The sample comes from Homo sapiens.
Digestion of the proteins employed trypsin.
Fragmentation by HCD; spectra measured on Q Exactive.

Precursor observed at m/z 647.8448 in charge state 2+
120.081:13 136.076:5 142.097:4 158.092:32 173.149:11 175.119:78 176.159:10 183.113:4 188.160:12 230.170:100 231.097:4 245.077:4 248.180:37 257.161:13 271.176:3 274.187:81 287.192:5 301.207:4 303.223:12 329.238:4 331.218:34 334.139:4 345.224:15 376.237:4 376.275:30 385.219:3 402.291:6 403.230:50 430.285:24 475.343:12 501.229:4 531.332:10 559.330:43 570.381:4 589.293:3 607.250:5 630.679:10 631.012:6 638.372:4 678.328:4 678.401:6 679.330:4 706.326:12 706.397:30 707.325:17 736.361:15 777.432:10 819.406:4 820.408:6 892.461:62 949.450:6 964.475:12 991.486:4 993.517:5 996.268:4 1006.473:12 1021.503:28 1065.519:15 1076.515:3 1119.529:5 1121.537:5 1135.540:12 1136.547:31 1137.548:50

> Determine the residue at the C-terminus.
R, arginine.

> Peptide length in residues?
Its length is 9 residues.

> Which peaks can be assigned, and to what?
120.081 is imm F; 158.092 is y1-NH3; 175.119 is y1; 230.170 is intact tag; 245.077 is DE internal; 257.161 is y2-NH3; 274.187 is y2; 303.223 is a1; 331.218 is b1; 334.139 is FAD internal; 385.219 is y3-H2O; 402.291 is a2; 403.230 is y3; 430.285 is b2; 501.229 is y4-NH3; 531.332 is a3; 559.330 is b3; 589.293 is y5; 678.401 is a4; 706.397 is b4; 736.361 is y6; 777.432 is b5; 892.461 is b6; 964.475 is y8; 1021.503 is b7

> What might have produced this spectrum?
(+229.16)-TVEFADEVR (confidence 0.99)

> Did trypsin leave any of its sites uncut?
No missed cleavages.

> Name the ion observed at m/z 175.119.
At m/z 175.119 the ion is y1, which denotes the last residue (R), charge 1+.

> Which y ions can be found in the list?
y1, y2, y3, y5, y6 and y8.